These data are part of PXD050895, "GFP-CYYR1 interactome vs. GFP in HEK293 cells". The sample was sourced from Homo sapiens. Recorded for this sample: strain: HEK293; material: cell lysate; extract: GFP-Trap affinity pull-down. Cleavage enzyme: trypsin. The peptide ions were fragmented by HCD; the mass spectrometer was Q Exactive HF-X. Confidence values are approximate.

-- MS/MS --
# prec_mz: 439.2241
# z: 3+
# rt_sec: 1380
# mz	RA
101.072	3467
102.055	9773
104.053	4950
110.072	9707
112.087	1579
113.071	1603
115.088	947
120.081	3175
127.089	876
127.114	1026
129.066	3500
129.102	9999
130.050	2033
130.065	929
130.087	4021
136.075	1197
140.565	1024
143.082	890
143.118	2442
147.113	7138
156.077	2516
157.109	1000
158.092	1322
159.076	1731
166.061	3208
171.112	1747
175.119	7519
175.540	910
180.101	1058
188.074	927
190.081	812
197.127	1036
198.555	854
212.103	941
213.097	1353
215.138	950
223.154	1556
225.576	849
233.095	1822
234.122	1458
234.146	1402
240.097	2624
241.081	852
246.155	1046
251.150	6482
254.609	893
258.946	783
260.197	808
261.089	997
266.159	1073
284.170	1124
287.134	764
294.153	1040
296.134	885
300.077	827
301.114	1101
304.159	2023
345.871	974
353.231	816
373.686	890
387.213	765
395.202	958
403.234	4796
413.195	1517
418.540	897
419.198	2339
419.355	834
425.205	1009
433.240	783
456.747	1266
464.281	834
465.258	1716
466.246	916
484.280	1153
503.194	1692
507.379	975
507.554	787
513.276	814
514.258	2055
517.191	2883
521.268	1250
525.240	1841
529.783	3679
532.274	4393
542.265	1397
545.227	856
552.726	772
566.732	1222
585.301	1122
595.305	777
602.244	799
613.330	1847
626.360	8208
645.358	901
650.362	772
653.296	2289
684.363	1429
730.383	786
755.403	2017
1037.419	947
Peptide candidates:
- EQERQLEVER: secure
PTMs: none
Chemical formula: C53H90N18O21
Calculated mass: 1314.6528 Da
Error: -1.8 ppm
From protein: Tubulin-specific chaperone C (TBCC, Q15814)
Precursor neutral mass: 1314.650 Da
Residues whose order the peaks leave open: E1-Q2
Matched peaks: imm. Q = 101.072 | a1+ = 102.055 | imm. R-NH3 = 112.087 | y1-H2O+ = 157.109 | y1-NH3+ = 158.092 | y1+ = 175.119 | b2-H2O+ = 240.097 | b2-NH3+ = 241.081 | y2-NH3+ = 287.134 | y2+ = 304.159 | y6++ = 387.213 | y3+ = 403.234 | y7-NH3++ = 456.747 | y7++ = 465.258 | y4-H2O+ = 514.258 | y8-NH3++ = 521.268 | b4-H2O+ = 525.240 | y8++ = 529.783 | y4+ = 532.274 | int QERQ = 542.265 | y9-NH3++ = 585.301 | y5+ = 645.358 | b5-H2O+ = 653.296 | y6-H2O+ = 755.403